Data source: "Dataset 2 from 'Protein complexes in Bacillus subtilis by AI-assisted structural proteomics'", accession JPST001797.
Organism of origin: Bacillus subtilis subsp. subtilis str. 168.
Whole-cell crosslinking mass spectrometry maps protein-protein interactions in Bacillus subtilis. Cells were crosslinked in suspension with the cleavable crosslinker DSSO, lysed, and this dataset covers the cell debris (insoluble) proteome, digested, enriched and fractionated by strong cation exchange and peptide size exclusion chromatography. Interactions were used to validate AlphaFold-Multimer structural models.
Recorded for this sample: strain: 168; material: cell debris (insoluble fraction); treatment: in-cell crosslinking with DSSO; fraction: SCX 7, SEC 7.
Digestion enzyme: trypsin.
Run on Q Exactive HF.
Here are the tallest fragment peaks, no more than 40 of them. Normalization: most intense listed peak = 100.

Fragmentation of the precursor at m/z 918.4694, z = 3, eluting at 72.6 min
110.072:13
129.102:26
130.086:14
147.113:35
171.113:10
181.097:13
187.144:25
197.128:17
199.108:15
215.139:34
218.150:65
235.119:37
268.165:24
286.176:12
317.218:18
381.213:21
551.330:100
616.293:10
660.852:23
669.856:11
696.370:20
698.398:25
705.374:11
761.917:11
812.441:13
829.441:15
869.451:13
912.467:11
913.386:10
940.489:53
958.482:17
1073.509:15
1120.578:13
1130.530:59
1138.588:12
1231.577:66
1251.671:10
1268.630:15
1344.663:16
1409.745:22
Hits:
  LTALGEHFAPTLSALTGDEMFPHVAK (prob. 0.99)
Molecular formula: C125H193N31O37S; Share of listed intensity explained: 97%; Bond coverage: 18 of 25; From protein: UPF0637 protein YktB (yktB, Q45498); Residues the ladder does not order: L1-T2, L4-F8, P10-T11, P22-H23
Peak labels:
147.113 y1
218.150 y2
317.218 y3
551.330 y5
698.398 y6
829.441 y7
958.482 y8
1073.509 y9
1130.530 y10
1231.577 y11
616.293 y11++
1344.663 y12
215.139 b2
286.176 b3
869.451 b8
940.489 b9
1138.588 b11
1251.671 b12
669.856 b13++
1409.745 b14
705.374 b14++
761.917 b15++
812.441 b16++
1268.630 b24++
129.102 y1-H2O
130.086 y1-NH3
197.128 b2-H2O
268.165 b3-H2O
1120.578 b11-H2O
660.852 b13-H2O++
696.370 b14-H2O++
187.144 a2
912.467 precursor-H2O+++
171.113 LG internal
181.097 PT-H2O internal
199.108 PT internal
235.119 PH internal
110.072 imm. H